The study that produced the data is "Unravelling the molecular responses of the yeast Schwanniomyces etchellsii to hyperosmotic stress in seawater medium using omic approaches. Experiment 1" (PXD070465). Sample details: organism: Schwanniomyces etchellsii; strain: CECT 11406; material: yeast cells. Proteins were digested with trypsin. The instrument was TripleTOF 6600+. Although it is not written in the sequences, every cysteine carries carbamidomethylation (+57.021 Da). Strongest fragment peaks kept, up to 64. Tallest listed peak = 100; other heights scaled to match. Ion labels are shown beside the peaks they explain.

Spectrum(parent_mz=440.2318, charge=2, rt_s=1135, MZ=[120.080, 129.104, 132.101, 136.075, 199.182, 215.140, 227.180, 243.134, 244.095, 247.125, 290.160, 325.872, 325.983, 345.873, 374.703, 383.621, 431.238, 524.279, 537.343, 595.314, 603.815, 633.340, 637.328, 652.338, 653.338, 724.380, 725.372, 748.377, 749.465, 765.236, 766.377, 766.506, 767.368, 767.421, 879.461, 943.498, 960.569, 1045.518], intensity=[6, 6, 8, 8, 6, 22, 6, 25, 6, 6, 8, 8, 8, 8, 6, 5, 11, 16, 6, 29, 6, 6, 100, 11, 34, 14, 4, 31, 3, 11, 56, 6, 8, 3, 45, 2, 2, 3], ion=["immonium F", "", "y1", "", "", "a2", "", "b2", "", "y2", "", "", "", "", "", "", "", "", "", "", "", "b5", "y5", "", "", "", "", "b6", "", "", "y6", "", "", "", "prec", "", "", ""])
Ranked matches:
1) LESRFDI (confidence 85%)
Mods: none
Chemical formula: C39H62N10O13
Cleavages seen: 4 of 6
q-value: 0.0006
Stretches of unproven order: S3-F5